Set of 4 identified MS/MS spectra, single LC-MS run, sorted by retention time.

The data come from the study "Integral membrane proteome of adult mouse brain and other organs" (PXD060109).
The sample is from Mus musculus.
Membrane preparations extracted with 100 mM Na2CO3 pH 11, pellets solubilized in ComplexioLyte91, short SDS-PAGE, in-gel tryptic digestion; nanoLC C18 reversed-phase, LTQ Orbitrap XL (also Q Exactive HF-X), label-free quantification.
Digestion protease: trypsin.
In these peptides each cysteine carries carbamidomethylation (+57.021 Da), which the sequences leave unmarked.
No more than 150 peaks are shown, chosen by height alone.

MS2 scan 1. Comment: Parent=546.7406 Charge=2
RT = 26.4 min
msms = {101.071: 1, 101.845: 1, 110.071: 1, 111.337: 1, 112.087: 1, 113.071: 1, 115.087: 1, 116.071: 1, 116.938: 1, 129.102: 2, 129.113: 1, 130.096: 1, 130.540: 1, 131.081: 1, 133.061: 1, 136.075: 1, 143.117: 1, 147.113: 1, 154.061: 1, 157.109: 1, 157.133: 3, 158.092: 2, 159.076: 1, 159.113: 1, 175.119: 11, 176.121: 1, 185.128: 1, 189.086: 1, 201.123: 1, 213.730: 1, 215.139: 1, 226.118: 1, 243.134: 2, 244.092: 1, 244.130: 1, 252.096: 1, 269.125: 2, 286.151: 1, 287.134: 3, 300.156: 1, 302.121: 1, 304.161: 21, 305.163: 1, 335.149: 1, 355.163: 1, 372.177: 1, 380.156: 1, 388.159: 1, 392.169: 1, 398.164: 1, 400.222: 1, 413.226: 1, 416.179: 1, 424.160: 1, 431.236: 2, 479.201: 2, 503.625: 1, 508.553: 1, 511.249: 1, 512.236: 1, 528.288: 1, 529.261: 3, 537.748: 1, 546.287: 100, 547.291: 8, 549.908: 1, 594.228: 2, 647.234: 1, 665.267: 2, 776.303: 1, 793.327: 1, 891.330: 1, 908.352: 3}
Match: ALDQADSGCR
ID confidence: 99%
Close rivals: none found
Annotation: 175.119 [y1]; 157.133 [a2]; 908.352 [y8]; 665.267 [y6]; 594.228 [y5]; 158.092 [y1-NH3]; 479.201 [y4]; 185.128 [b2]; 793.327 [y7]; 112.087 [imm R-NH3]; 300.156 [b3]; 776.303 [y7-NH3]; 129.113 [imm R]; 891.330 [y8-NH3]; 388.159 [y7-H2O++]; 335.149 [y2]; 392.169 [y3]; 157.109 [y1-H2O]; 101.071 [imm Q]; 176.121 [y1 isotope]

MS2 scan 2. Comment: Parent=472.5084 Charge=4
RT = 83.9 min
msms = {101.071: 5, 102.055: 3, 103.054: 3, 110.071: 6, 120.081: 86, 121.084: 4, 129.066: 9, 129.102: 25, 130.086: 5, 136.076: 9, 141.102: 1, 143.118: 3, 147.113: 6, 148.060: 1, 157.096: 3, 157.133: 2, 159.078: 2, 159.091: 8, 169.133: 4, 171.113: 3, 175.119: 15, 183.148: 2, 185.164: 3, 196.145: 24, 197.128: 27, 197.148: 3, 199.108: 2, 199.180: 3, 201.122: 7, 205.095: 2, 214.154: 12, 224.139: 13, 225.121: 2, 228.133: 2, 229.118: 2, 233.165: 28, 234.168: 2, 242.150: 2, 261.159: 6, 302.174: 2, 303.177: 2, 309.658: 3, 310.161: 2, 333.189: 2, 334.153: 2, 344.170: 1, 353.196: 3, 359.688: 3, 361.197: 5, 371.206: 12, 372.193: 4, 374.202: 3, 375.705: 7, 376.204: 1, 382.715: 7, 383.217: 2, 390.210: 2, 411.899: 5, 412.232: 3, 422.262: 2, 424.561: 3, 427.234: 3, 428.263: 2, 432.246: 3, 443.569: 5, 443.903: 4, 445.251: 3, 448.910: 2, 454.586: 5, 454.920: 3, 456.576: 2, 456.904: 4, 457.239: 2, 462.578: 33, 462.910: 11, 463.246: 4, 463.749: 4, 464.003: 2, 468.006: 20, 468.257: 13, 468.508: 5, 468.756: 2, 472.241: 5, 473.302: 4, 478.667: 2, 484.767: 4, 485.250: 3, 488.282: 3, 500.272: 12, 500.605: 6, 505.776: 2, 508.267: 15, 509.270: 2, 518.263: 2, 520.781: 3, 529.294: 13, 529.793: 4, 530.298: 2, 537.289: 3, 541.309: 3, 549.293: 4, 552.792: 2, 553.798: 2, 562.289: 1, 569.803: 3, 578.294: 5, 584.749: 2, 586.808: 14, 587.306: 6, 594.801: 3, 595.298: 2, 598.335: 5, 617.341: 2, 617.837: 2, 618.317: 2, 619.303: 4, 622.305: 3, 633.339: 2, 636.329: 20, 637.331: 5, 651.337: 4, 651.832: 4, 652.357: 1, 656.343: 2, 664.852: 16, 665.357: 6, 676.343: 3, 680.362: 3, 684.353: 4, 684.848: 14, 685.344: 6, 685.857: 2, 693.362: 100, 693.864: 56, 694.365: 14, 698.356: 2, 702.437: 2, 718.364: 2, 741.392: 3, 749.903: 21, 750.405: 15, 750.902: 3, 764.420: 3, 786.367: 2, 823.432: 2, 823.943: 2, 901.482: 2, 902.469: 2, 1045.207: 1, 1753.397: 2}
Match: QIFLGGVDRHKQFWR
ID confidence: 99%
Close rivals: none found
Annotation: 693.362 [y11++]; 120.081 [imm F]; 693.864 [y11++ isotope]; 462.578 [y11+++]; 233.165 [internal-IF-CO]; 129.102 [internal-GV-CO]; 749.903 [y12++]; 636.329 [y4]; 468.006 [p-H2O++++]; 664.852 [y10++]; 750.405 [y12++ isotope]; 175.119 [y1]; 508.267 [y3]; 586.808 [y8++]; 684.848 [y11-NH3++]; 694.365 [y11++ 2nd isotope]; 468.257 [p-NH3++++]; 529.294 [y7++]; 224.139 [b2-H2O]; 371.206 [b3-H2O]; 214.154 [a2]; 500.272 [y12+++]; 462.910 [y11+++ isotope]; 159.091 [imm W]; 382.715 [y5++]; 587.306 [y8++ isotope]; 261.159 [internal-IF]; 110.071 [imm H]; 685.344 [y11-NH3++ isotope]; 665.357 [y10++ isotope]; 500.605 [y12+++ isotope]; 598.335 [b6-H2O]; 361.197 [y2]; 468.508 [p-NH3++++ isotope]; 443.569 [y10+++]; 101.071 [a1]; 578.294 [y8-NH3++]; 637.331 [y4 isotope]; 121.084 [imm F isotope]; 619.303 [y4-NH3]; 529.793 [y7++ isotope]; 549.293 [y13+++]; 372.193 [b3-NH3]; 443.903 [y10+++ isotope]; 684.353 [y11-H2O++]; 463.246 [y11+++ 2nd isotope]; 484.767 [b9-H2O++]; 143.118 [internal-LG-CO]; 750.902 [y12++ 2nd isotope]; 171.113 [internal-LG]; 424.561 [y9+++]; 741.392 [y12-NH3++]; 353.196 [y7+++]; 764.420 [y5]; 520.781 [y7-NH3++]; 157.096 [internal-GV]; 541.309 [b5-H2O]; 537.289 [internal-DRHK]; 374.202 [y5-NH3++]; 509.270 [y3 isotope]; 228.133 [internal-LGG]; 823.432 [y13++]; 383.217 [y5++ isotope]; 225.121 [b2-NH3]; 901.482 [y6]; 242.150 [b2]; 234.168 [internal-IF-CO isotope]; 656.343 [y10-NH3++]; 618.317 [y4-H2O]; 422.262 [internal-RHK]; 617.341 [b11-H2O++]; 334.153 [internal-FW]; 530.298 [y7++ 2nd isotope]; 468.756 [p-NH3++++ 2nd isotope]; 344.170 [y2-NH3]

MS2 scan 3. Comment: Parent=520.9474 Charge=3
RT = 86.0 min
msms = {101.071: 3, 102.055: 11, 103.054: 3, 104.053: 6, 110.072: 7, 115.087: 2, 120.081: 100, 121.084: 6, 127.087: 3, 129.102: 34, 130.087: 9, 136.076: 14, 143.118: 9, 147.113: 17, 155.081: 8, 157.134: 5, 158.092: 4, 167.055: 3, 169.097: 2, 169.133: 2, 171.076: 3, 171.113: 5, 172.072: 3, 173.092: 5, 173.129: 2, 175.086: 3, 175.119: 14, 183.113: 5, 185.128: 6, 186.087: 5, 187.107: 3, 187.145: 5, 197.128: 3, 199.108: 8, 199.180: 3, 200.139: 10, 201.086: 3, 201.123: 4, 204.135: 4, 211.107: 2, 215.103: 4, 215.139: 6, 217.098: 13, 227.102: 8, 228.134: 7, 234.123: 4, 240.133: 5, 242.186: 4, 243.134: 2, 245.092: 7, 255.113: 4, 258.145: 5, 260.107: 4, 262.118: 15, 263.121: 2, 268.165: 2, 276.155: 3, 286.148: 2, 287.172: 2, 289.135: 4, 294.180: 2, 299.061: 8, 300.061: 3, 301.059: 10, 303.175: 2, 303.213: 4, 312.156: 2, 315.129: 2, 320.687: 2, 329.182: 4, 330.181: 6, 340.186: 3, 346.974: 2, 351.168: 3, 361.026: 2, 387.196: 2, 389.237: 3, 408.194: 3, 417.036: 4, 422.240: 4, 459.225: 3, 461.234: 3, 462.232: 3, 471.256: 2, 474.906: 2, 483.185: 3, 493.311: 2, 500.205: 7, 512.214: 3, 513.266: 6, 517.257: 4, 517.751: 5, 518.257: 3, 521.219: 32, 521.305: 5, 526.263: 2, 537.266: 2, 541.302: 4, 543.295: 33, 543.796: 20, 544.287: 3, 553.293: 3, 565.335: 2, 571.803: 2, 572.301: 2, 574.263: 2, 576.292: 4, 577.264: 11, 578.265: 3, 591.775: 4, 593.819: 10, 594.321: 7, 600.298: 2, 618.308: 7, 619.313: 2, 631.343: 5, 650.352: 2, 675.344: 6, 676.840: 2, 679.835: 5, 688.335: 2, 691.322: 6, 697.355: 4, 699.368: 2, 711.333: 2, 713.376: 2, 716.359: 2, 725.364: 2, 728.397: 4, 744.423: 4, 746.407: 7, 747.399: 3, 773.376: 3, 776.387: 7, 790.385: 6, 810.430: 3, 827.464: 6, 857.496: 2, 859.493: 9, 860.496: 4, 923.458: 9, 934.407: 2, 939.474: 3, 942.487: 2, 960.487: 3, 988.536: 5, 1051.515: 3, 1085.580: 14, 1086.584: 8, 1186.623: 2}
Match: FNITPEIKNDIEK
ID confidence: 99%
Close rivals: none found
Annotation: 120.081 [imm F]; 129.102 [y1-H2O]; 543.295 [y9++]; 543.796 [y9++ isotope]; 147.113 [y1]; 262.118 [b2]; 1085.580 [y9]; 102.055 [imm E]; 593.819 [y10++]; 130.087 [y1-NH3]; 859.493 [y7]; 1086.584 [y9 isotope]; 594.321 [y10++ isotope]; 746.407 [y6]; 245.092 [b2-NH3]; 618.308 [y5]; 121.084 [imm F isotope]; 258.145 [y2-H2O]; 988.536 [y8]; 728.397 [y6-H2O]; 697.355 [internal-PEIKND]; 860.496 [y7 isotope]; 329.182 [internal-NIT]; 234.123 [a2]; 276.155 [y2]; 389.237 [y3]; 459.225 [b4-NH3]; 340.186 [internal-PEI]; 263.121 [b2 isotope]; 471.256 [internal-IKND]; 600.298 [y5-H2O]; 619.313 [y5 isotope]; 1186.623 [y10]

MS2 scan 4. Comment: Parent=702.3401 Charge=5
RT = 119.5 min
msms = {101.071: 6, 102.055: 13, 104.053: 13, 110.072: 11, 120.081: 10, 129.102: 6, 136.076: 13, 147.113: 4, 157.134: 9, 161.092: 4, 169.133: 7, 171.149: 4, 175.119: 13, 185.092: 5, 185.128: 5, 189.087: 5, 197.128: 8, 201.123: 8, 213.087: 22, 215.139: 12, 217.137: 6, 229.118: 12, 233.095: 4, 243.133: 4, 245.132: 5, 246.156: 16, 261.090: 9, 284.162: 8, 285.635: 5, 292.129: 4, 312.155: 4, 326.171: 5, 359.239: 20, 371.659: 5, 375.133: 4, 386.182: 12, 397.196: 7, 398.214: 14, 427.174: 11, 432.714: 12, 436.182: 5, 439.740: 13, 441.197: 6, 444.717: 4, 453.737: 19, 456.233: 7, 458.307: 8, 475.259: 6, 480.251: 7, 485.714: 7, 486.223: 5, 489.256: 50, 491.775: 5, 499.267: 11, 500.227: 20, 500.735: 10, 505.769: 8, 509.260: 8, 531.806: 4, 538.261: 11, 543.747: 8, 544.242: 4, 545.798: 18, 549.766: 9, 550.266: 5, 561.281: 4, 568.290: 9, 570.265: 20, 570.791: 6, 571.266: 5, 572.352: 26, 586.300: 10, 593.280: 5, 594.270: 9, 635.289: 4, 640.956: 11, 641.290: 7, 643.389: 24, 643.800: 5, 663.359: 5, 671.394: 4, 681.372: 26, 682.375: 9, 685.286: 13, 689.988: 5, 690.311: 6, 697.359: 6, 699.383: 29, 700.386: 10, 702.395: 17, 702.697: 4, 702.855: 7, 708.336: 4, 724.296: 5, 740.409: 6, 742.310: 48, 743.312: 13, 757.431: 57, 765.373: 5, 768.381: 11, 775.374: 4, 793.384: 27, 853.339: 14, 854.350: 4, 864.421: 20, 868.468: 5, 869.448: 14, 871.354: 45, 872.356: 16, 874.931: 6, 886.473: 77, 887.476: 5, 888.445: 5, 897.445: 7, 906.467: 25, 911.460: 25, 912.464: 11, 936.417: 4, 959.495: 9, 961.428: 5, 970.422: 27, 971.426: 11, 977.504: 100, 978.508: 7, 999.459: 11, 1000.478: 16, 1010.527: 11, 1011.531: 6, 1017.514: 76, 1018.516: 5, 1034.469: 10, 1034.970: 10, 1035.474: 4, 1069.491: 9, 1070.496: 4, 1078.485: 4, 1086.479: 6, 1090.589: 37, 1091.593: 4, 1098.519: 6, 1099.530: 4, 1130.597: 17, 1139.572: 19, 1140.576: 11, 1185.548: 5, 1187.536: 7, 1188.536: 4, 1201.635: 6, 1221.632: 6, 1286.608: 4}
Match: TFHLSLPDVELTSPVSSHAEYQVVEGDGDGGHK
ID confidence: 90%
Close rivals: none found
Annotation: 742.310 [y8]; 871.354 [y9]; 699.383 [b6]; 970.422 [y10]; 681.372 [b6-H2O]; 911.460 [b8]; 570.265 [y6]; 1139.572 [b10]; 872.356 [y9 isotope]; 398.214 [y4]; 853.339 [y9-H2O]; 743.312 [y8 isotope]; 136.076 [imm Y]; 102.055 [imm E]; 685.286 [y7]; 386.182 [b3]; 1010.527 [b9]; 971.426 [y10 isotope]; 912.464 [b8 isotope]; 1140.576 [b10 isotope]; 110.072 [imm H]; 499.267 [b4]; 427.174 [y9-H2O++]; 586.300 [b5]; 120.081 [imm F]; 700.386 [b6 isotope]; 1034.970 [y20++ isotope]; 1034.469 [y20++]; 568.290 [b5-H2O]; 682.375 [b6-H2O isotope]; 1069.491 [y11]; 284.162 [internal-SPV]; 505.769 [b9++]; 456.233 [b8++]; 485.714 [y10++]; 129.102 [y1-H2O]; 441.197 [internal-PDVE]; 1011.531 [b9 isotope]; 101.071 [imm Q]; 371.659 [y8++]; 436.182 [y9++]; 326.171 [internal-LPD]; 689.988 [y20+++]; 285.635 [y6++]; 571.266 [y6 isotope]; 724.296 [y8-H2O]; 561.281 [b10-H2O++]; 1035.474 [y20++ 2nd isotope]; 147.113 [y1]; 854.350 [y9-H2O isotope]; 1070.496 [y11 isotope]; 312.155 [internal-PDV]; 936.417 [y18++]